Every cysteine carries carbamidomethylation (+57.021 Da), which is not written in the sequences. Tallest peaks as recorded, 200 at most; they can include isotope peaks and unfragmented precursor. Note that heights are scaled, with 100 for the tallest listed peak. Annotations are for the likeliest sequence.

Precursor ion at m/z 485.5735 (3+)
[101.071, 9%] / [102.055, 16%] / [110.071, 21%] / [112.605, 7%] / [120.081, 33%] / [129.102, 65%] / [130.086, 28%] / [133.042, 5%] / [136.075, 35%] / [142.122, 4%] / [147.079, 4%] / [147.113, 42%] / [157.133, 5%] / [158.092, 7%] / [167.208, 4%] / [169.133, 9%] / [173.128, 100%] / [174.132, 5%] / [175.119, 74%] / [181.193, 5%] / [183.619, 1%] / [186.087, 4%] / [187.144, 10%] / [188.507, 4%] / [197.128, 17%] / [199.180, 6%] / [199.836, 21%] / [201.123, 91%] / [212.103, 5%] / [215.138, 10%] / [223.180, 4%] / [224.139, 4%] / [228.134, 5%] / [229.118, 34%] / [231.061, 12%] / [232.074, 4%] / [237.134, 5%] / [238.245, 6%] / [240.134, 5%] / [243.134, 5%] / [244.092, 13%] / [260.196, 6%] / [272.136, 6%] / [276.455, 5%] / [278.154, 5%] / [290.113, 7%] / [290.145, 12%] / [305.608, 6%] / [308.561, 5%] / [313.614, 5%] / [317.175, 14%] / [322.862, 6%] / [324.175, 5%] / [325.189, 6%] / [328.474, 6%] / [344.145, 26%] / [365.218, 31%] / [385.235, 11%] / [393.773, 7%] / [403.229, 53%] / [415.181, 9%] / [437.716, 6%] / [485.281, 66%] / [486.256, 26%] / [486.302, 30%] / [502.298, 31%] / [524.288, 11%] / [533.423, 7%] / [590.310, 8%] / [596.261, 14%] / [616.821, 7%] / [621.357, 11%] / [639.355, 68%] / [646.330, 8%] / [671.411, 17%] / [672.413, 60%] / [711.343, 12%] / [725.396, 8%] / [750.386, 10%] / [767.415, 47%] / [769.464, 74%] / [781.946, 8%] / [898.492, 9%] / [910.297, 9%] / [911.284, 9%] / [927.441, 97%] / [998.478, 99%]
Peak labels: 175.119 -> y1 +R, 290.145 -> y2 +D, 403.229 -> y3 +L, 502.298 -> y4 +V, 639.355 -> y5 +H, 767.415 -> y6 +Q, 927.441 -> y7 +C, 998.478 -> y8 +A, 229.118 -> b2 +ID, 344.145 -> b3 +D, 158.092 -> y1-NH3, 272.136 -> y2-H2O, 750.386 -> y6-NH3, 201.123 -> a2, 231.061 -> internal-DD, 232.074 -> internal-AC, 237.134 -> internal-HV, 415.181 -> internal-DDIA, 101.071 -> immonium Q, 110.071 -> immonium H, 133.042 -> immonium C(cam)
Ranked matches: {"IDDIACQHVLDR": "very strong, 99%"}
Modifications: only the fixed ones
Elemental formula: C60H99N19O21S
Explained intensity: 42%
Precursor neutral mass: 1453.699 Da
Stretches of unproven order: I1-D2

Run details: Sample organism: Schistosoma mansoni. Proteins were proteolysed with trypsin. Measurements were performed with Q Exactive HF as the instrument.